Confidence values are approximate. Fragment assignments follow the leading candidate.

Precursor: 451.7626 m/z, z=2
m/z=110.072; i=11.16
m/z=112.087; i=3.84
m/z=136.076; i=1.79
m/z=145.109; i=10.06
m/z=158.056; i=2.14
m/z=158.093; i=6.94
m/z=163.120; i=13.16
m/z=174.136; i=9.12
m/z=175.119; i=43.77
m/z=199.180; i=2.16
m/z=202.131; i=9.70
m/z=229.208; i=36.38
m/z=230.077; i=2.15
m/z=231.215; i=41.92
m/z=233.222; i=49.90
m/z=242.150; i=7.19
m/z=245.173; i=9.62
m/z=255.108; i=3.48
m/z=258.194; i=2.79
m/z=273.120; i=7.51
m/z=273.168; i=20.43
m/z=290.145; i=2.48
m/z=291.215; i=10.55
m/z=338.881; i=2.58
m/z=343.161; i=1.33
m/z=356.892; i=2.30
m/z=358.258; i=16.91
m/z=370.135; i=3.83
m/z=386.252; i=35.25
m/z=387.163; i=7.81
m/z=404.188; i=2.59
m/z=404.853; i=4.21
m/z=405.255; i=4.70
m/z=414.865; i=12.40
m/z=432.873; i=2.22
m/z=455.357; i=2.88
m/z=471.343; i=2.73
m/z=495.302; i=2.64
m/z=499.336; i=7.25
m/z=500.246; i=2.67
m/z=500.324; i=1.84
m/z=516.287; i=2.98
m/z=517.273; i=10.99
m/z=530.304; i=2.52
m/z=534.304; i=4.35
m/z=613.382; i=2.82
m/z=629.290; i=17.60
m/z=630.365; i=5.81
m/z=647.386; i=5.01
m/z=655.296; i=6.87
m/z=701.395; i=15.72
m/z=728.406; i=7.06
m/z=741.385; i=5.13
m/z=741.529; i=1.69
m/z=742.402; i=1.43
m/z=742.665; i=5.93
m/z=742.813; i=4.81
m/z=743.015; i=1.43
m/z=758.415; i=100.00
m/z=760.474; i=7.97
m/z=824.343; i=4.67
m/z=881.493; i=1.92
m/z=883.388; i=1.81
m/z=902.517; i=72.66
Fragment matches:
175.12 y1
290.15 y2
404.19 y3
517.27 y4
630.37 y5
701.40 y6
202.13 b1
273.17 b2
386.25 b3
499.34 b4
613.38 b5
728.41 b6
158.09 y1-NH3
273.12 y2-NH3
387.16 y3-NH3
500.25 y4-NH3
174.14 a1
245.17 a2
358.26 a3
471.34 a4
902.52 parent
343.16 int. LND
112.09 immonium R-NH3
145.11 cleaved tag
Hits: {"(itraq4)-GALLNDR": 0.99}
Mods: an iTRAQ 4-plex tag on the N-terminus
Calculated mass: 901.5103 Da
Error: +0.4 ppm
Cleavages seen: 6 of 6
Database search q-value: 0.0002
Measured neutral mass: 901.511 Da
Order not shown by the fragments: none

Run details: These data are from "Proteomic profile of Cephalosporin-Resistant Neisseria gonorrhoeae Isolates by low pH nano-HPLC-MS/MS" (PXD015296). The sample under study is from Neisseria gonorrhoeae. Conditions of this sample: material: cells; medium: GC agar; time: 20 h growth; extract: whole-cell lysate, tryptic peptides; itraq channels: reference strain ATCC 49226 (114) and three cephalosporin-resistant clinical isolates (115, 116, 117). Digested with trypsin. Instrument: Q Exactive.